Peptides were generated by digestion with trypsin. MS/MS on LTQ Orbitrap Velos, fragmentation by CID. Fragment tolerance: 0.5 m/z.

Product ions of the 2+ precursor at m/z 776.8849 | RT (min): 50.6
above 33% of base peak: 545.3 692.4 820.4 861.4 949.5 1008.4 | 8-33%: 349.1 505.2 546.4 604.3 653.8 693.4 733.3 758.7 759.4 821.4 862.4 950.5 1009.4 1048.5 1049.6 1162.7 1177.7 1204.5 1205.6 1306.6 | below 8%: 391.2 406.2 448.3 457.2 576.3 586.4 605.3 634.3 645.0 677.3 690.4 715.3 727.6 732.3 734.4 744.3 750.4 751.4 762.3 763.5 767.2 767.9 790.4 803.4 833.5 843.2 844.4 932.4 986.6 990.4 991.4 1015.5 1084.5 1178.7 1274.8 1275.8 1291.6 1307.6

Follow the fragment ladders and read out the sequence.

The precursor m/z of 776.8849 at charge 2+ translates to a neutral mass of 1551.755 Da.

y ions read from the C-terminal end; the starting point is water plus a proton (19.018):
y? 349.1: +330.1 = an unread stretch
y? 448.3: +99.2 = V
y? 545.3: +97.0 = P
y? 692.4: +147.1 = F
y? 820.4: +128.0 = K/Q
y? 949.5: +129.1 = E
y? 1048.5: +99.0 = V
y? 1177.7: +129.2 = E
y? 1306.6: +128.9 = E
Gap from the last y ion to MH+: 246.2 = a gap, perhaps D + M, or F + V, or M(+15.99) + V

Take a proton (1.007) as the start and read the b series from the N-terminus:
b? 505.2: +504.2 = an unread stretch
b? 604.3: +99.1 = V
b? 733.3: +129.0 = E
b? 861.4: +128.1 = K/Q
b? 1008.4: +147.0 = F
b? 1204.5: +196.1 = a gap, perhaps P + V
b? 1291.6: +87.1 = S
The gap from the last b ion to the whole peptide (MH+, less water) is 243.2, which corresponds to a gap, perhaps D + K/Q, or E + N, or G + W, or R + S

Reading, N- to C-terminus: [246.2 Da]EEVE(K/Q)FPVS[243.2 Da] (unresolved stretches are given as masses).

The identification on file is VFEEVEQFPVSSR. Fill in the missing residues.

VF accounts for the 246.2 gap (calc. 246.137).
SR accounts for the 243.2 gap (calc. 243.133).
The whole peptide comes to 1551.757 Da, against 1551.755 measured.

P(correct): 99%
Labelled peaks: 349.1 y3, 448.3 y4, 545.3 y5, 692.4 y6, 820.4 y7, 949.5 y8, 1048.5 y9, 1177.7 y10, 1306.6 y11, 653.8 y11^2, 505.2 b4, 604.3 b5, 733.3 b6, 861.4 b7, 1008.4 b8, 1204.5 b10, 1291.6 b11, 803.4 y7-NH3, 932.4 y8-NH3, 586.4 b5-H2O, 715.3 b6-H2O, 844.4 b7-NH3, 990.4 b8-H2O, 991.4 b8-NH3, 576.3 a5, 767.9 precursor-H2O^2, 546.4 y5 iso1, 605.3 b5 iso1, 693.4 y6 iso1, 734.4 b6 iso1, 821.4 y7 iso1, 862.4 b7 iso1, 950.5 y8 iso1, 1009.4 b8 iso1, 1049.6 y9 iso1, 1178.7 y10 iso1, 1205.6 b10 iso1, 1307.6 y11 iso1